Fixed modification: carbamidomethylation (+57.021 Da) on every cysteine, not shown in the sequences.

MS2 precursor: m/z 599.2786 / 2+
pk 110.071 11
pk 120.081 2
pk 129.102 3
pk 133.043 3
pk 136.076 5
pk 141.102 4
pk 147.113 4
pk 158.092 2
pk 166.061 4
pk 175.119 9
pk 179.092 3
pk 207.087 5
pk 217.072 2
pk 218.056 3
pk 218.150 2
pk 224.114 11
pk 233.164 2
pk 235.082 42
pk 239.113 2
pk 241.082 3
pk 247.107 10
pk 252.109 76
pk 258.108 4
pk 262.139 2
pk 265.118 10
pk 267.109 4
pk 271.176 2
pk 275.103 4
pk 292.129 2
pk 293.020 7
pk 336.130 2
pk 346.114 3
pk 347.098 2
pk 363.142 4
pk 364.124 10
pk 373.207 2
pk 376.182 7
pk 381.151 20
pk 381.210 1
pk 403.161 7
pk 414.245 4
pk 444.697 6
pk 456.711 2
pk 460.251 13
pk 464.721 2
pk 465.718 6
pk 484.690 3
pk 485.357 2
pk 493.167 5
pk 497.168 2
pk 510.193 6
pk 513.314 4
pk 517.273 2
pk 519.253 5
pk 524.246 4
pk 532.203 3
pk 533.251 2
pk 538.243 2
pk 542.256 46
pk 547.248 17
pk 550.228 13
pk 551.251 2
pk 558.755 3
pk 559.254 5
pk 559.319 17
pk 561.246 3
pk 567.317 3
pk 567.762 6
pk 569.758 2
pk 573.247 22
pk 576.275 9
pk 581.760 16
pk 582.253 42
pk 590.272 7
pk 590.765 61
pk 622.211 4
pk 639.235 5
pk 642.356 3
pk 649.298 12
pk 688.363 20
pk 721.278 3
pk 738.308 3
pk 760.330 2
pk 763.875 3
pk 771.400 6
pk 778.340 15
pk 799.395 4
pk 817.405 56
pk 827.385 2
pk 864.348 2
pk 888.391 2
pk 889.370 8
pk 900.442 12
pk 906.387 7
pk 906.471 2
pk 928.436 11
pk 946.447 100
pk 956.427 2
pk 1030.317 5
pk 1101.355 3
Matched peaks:
ion	m/z
imm. H	110.071
y1-NH3	158.092
y1	175.119
a2	224.114
b2-NH3	235.082
int HE-CO	239.113
b2	252.109
int HE	267.109
y2-NH3	271.176
b3-H2O	363.142
b3-NH3	364.124
b3	381.151
y4	460.251
y8-H2O++	464.721
b4-NH3	493.167
b4	510.193
y9-H2O++	533.251
y9++	542.256
y5	559.319
precursor-H2O++	590.272
precursor-NH3++	590.765
b5-NH3	622.211
b5	639.235
y6	688.363
b6-NH3	721.278
b6	738.308
y7-H2O	799.395
y7	817.405
y8-H2O	928.436
y8	946.447
Best match: NHEEEVGS(fo)LR - 85%; else other - 15%
Mods: formylation on S8
Formula: C48H76N16O20
Mass error: +0.4 ppm
Share of listed intensity explained: 60%
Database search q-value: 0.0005
Protein match: Keratin, type I cuticular Ha2 (KRT32, Q14532)
Measured neutral mass: 1196.543 Da

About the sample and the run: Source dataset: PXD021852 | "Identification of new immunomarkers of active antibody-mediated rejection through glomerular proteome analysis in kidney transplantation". The sample under study is from Homo sapiens. The peptides result from digestion with trypsin. Spectra were acquired on Orbitrap Fusion Lumos.